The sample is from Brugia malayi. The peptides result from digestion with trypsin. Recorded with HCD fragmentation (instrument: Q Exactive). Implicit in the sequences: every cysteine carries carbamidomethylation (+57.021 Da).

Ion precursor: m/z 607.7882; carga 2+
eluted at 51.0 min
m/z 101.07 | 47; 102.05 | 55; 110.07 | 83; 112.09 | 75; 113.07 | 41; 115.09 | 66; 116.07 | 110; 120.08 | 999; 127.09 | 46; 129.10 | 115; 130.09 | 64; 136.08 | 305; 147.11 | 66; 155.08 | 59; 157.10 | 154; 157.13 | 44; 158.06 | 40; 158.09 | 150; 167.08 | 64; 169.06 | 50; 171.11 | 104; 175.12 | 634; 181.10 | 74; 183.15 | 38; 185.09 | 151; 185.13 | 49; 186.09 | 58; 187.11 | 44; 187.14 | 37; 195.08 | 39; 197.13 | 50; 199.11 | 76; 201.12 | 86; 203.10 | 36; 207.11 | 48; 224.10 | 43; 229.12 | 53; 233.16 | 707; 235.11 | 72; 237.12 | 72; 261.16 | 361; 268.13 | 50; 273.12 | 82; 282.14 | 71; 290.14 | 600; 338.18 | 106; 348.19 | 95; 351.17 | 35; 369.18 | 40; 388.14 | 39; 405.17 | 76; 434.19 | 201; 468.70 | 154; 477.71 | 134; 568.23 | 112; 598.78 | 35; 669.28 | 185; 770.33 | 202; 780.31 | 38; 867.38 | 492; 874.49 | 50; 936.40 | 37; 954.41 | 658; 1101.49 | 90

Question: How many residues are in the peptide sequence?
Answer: Length: 10 residues.

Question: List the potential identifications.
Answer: IFSPTTYDDR [0.99]

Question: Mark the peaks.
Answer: 112.09 imm R-NH3, 120.08 imm F, 136.08 imm Y, 157.10 internal SP-CO, 158.09 y(1)-NH3, 167.08 internal SP-H2O, 171.11 internal PT-CO, 175.12 y(1), 181.10 internal PT-H2O, 185.09 internal SP, 199.11 internal PT, 203.10 internal TT, 207.11 internal FS-CO, 233.16 a(2), 235.11 internal FS, 261.16 b(2), 273.12 y(2)-NH3, 290.14 y(2), 348.19 b(3), 388.14 y(3)-NH3, 405.17 y(3), 434.19 y(7)++, 468.70 y(8)-H2O++, 477.71 y(8)++, 568.23 y(4), 598.78 parent-H2O++, 669.28 y(5), 770.33 y(6), 867.38 y(7), 936.40 y(8)-H2O, 954.41 y(8), 1101.49 y(9)

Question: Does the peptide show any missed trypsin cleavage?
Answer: No.

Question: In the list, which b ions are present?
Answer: b2 and b3.

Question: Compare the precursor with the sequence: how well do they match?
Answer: Since the calculated m/z is 607.7880, the error works out to +0.3 ppm.